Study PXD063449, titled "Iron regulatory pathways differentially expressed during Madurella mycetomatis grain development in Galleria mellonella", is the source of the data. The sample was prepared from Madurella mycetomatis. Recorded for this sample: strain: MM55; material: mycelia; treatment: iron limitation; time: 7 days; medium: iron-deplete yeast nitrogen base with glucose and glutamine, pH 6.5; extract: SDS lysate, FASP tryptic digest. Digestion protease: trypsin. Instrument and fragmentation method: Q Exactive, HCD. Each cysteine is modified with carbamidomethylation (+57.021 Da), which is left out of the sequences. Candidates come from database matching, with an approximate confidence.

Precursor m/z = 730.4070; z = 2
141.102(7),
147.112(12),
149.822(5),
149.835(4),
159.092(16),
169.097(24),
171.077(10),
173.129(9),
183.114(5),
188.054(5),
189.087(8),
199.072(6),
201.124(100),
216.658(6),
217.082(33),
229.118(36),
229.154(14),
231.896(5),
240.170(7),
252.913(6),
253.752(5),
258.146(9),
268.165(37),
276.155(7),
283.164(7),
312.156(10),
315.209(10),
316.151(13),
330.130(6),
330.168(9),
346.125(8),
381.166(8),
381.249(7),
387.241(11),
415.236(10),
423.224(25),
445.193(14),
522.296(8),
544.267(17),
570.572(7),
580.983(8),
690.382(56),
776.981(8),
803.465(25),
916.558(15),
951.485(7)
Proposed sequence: DLTDVILPAVFEK
Assignment confidence: 0.99
Calculated mass: 1458.7970 Da; Error: +1.7 ppm; Bonds covered: 10 of 12; Species: Madurella mycetomatis; Neutral mass: 1458.799 Da; Order not shown by the fragments: D1-L2, P8-A9
Annotated peaks:
- internal PA-CO, 141.102
- y1, 147.112
- internal PA, 169.097
- internal TD-CO, 189.087
- internal TD-H2O, 199.072
- a2, 201.124
- internal TD, 217.082
- b2, 229.118
- y2-H2O, 258.146
- internal PAV, 268.165
- y2, 276.155
- b3-H2O, 312.156
- internal TDV, 316.151
- b3, 330.168
- internal LPAV, 381.249
- internal PAVF, 415.236
- y3, 423.224
- b4, 445.193
- y4, 522.296
- b5, 544.267
- y6, 690.382
- y7, 803.465
- y8, 916.558